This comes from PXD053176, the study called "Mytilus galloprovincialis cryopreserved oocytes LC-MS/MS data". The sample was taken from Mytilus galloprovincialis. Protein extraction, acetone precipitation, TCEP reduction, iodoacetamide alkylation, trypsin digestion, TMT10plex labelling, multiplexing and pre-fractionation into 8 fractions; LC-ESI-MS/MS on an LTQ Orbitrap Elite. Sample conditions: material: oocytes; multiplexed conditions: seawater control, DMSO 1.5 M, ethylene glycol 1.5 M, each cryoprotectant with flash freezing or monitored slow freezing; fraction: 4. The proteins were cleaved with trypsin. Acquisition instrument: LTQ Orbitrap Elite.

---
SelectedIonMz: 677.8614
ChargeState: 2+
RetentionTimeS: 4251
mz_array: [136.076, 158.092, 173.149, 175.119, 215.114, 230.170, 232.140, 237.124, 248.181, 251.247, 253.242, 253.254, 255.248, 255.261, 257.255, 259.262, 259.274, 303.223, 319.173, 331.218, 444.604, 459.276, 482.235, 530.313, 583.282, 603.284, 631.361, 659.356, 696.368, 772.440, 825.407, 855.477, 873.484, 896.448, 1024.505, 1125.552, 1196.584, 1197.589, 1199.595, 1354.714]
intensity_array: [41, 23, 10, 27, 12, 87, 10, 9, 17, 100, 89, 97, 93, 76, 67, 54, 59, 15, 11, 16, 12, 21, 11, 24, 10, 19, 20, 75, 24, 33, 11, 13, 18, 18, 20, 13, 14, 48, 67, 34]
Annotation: [(175.119, "y1 +R"), (232.140, "y2 +G"), (319.173, "y3 +S"), (482.235, "y4 +Y"), (583.282, "y5 +T"), (696.368, "y6 +L"), (825.407, "y7 +E"), (896.448, "y8 +A"), (1024.505, "y9 +Q"), (331.218, "b1 +[+229.1629]-T"), (459.276, "b2 +Q"), (530.313, "b3 +A"), (659.356, "b4 +E"), (772.440, "b5 +L"), (873.484, "b6 +T"), (158.092, "y1-NH3"), (215.114, "y2-NH3"), (855.477, "b6-H2O"), (303.223, "a1"), (631.361, "a4"), (1354.714, "precursor"), (136.076, "Imm-Y"), (230.170, "whole tag")]
Leading candidate: [+229.1629]-TQAELTYSGR [firm]
Modifications: a TMT 6/10/11-plex tag on the N-terminus; Formula: C55[13C]4H96N15[15N]O20; Calculated monoisotopic mass: 1353.7091 Da; Error: -0.7 ppm; Explained intensity: 41%; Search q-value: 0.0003; Taxon: Mytilus galloprovincialis; Order not shown by the fragments: none